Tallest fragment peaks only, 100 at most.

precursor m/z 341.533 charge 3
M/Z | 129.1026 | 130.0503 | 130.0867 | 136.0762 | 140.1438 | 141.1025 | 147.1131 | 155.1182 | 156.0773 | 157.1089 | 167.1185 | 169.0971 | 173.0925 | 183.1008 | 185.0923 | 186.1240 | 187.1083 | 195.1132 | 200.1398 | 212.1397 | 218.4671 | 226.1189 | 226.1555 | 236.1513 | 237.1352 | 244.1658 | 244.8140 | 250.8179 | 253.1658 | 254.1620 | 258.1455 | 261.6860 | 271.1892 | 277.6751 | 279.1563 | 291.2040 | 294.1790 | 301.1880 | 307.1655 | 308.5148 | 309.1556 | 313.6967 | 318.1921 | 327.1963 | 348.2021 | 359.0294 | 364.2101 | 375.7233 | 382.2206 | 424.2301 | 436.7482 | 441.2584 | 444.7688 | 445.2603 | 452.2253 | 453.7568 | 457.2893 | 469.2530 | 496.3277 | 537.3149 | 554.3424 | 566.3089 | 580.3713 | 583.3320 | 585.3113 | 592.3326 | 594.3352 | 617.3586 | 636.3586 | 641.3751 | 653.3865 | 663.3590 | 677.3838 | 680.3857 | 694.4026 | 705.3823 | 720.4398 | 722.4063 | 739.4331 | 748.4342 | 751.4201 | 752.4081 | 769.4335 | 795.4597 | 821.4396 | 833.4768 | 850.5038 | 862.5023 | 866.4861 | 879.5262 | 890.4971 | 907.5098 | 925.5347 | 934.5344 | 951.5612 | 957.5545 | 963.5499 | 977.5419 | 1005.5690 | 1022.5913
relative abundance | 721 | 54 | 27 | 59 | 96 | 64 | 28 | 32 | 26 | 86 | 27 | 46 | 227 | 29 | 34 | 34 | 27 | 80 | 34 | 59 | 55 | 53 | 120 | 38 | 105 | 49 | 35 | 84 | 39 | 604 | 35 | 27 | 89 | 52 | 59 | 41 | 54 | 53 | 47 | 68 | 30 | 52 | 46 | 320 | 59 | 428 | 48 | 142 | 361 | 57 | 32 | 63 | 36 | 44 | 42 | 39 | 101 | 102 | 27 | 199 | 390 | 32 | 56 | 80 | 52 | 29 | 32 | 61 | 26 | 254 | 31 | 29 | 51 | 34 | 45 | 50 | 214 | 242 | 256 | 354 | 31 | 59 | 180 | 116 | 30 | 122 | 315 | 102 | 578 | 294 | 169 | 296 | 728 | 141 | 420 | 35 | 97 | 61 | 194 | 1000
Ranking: {"RPQSPRKGP": "confident, 99%"}
Mods: none
Elemental formula: C43H75N17O12
Theoretical neutral mass: 1021.5781 Da
Share of listed intensity explained: 43%
Taxon: Homo sapiens
Residues whose order the peaks leave open: G8-P9
Identified fragments: 173.09 is y2+, 301.19 is y3+, 457.29 is y4+, 554.34 is y5+, 277.68 is y5++, 641.38 is y6+, 769.43 is y7+, 866.49 is y8+, 254.16 is b2+, 382.22 is b3+, 469.25 is b4+, 566.31 is b5+, 722.41 is b6+, 850.50 is b7+, 537.31 is y5-NH3+, 751.42 is y7-H2O+, 752.41 is y7-NH3+, 236.15 is b2-H2O+, 237.14 is b2-NH3+, 364.21 is b3-H2O+, 183.10 is b3-NH3++, 452.23 is b4-NH3+, 705.38 is b6-NH3+, 833.48 is b7-NH3+, 890.50 is b8-NH3+, 445.26 is b8-H2O++, 441.26 is a4+, 1022.59 is precursor+, 694.40 is int(PQSPRK)

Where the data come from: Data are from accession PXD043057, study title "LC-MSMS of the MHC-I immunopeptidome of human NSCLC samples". The biological source of the sample is Homo sapiens. The sample: material: lung tumor tissue; clinical group: non-small cell lung carcinoma; extract: MHC class I immunoprecipitation (W6/32), eluted peptides. The spectra come from peptides that were not subjected to protease digestion. Note that the instrument was orbitrap.